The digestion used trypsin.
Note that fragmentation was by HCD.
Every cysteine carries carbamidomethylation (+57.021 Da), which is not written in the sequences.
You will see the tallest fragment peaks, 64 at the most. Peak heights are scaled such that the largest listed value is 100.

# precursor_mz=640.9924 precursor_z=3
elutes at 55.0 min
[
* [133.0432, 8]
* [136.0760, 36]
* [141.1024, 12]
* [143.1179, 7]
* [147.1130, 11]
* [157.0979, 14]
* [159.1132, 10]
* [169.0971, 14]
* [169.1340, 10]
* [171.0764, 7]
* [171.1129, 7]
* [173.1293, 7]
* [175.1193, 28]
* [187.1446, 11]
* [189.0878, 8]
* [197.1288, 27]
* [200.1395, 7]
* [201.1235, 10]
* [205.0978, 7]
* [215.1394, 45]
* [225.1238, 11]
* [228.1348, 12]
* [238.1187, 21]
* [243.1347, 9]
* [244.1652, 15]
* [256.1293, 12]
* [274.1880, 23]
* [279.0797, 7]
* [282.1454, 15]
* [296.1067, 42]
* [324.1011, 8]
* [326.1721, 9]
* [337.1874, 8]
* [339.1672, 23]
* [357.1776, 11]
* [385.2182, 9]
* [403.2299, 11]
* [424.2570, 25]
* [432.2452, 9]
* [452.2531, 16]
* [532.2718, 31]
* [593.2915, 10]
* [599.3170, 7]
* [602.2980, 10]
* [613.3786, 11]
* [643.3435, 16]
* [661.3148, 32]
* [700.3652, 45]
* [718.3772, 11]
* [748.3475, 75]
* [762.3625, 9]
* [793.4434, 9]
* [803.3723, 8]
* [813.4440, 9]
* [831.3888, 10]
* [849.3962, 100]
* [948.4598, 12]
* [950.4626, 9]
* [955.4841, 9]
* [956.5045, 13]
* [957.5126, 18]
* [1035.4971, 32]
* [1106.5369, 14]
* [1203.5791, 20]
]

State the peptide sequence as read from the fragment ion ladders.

The precursor, m/z 640.9924 with charge state 3+, has neutral mass 1919.955 Da.

y series, C-terminal end first, starting from the mass of water plus a proton (19.018):
y1 175.1193: +156.1015 = R
y2 274.1880: +99.0687 = V
y3 403.2299: +129.0419 = E
y4 532.2718: +129.0419 = E
y5 661.3148: +129.0430 = E
y6 748.3475: +87.0327 = S
y7 849.3962: +101.0487 = T
y8 948.4598: +99.0636 = V
y9 1035.4971: +87.0373 = S
y10 1106.5369: +71.0398 = A
y11 1203.5791: +97.0422 = P
From the last y ion to the whole peptide (MH+): 717.38 = an unresolved gap

The b series goes from the N-terminus, and its starting value is a proton (1.007):
b2 243.1347: +242.1274 = possibly E + L/I, or K + N
b(n) 357.1776: +114.0429 = tentatively N, or G + G
b(n) 718.3772: +361.1996 = an unresolved gap

So far the sequence reads {242.1274}{114.0429}{361.1996}PASVTSEEEVR, with masses in place of the unread parts.

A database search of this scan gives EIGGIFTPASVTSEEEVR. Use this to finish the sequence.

- EI: calculated 242.127, observed 242.1274
- GG: calculated 114.043, observed 114.0429
- IFT: calculated 361.200, observed 361.1996
Calculated mass 1919.948 Da; observed 1919.955 Da.

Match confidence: almost certain, 99%
Ions assigned: 141.1024 (int. PA-CO), 143.1179 (int. IG-CO), 169.0971 (int. PA), 171.0764 (int. TS-H2O), 171.1129 (int. IG), 173.1293 (int. VT-CO), 175.1193 (y1), 189.0878 (int. TS), 201.1235 (int. VT), 215.1394 (a2), 225.1238 (b2-H2O), 228.1348 (int. IGG), 238.1187 (int. PAS-H2O), 243.1347 (b2), 256.1293 (int. PAS), 274.1880 (y2), 282.1454 (b3-H2O), 339.1672 (b4-H2O), 357.1776 (b4), 385.2182 (y3-H2O), 403.2299 (y3), 452.2531 (b5-H2O), 532.2718 (y4), 593.2915 (y11-H2O 2+), 599.3170 (b6-H2O), 602.2980 (y11 2+), 661.3148 (y5), 700.3652 (b7-H2O), 718.3772 (b7), 748.3475 (y6), 831.3888 (y7-H2O), 849.3962 (y7), 948.4598 (y8), 955.4841 (b10-H2O), 1035.4971 (y9), 1106.5369 (y10), 1203.5791 (y11)